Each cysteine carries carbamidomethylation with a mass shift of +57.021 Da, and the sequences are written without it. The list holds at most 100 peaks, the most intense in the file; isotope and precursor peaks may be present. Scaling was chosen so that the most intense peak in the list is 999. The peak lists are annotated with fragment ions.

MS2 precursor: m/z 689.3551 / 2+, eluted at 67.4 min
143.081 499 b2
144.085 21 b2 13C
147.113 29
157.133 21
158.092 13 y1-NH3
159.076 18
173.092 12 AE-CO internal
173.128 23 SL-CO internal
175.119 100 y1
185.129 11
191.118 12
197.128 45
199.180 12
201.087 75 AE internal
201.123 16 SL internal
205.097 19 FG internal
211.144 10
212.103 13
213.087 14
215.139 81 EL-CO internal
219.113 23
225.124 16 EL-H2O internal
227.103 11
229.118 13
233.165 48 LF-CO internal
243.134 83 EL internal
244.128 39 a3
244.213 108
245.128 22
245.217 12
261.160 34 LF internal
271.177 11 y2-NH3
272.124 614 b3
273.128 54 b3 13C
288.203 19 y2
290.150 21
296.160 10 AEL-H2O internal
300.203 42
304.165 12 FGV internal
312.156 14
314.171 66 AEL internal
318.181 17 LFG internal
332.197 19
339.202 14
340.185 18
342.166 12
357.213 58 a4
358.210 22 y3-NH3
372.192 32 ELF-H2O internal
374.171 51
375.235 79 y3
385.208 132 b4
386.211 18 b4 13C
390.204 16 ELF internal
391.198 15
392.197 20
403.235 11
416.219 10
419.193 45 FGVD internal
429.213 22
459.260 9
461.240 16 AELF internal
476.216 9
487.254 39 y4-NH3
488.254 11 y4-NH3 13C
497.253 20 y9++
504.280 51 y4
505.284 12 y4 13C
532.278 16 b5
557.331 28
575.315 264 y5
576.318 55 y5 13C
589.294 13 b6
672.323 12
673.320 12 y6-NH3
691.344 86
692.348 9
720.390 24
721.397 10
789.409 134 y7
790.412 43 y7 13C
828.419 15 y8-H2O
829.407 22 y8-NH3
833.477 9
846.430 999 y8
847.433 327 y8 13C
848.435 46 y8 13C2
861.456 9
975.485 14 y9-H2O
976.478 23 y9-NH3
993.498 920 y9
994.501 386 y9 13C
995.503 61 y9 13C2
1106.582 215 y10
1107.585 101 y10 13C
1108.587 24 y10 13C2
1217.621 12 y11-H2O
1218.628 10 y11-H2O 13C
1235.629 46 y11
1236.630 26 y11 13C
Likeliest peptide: AAELFGVDAESLR (99%)
Formula: C60H96N16O21 | Precursor error: +1.5 ppm | Source protein: Myosin heavy chain (EHI_110180, C4LU72) | Taxon: Entamoeba histolytica

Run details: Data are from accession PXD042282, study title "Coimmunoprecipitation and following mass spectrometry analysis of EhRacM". Taxon: Entamoeba histolytica HM-1:IMSS. The digesting enzyme was trypsin. Mass spectrometer used: Orbitrap Fusion Lumos.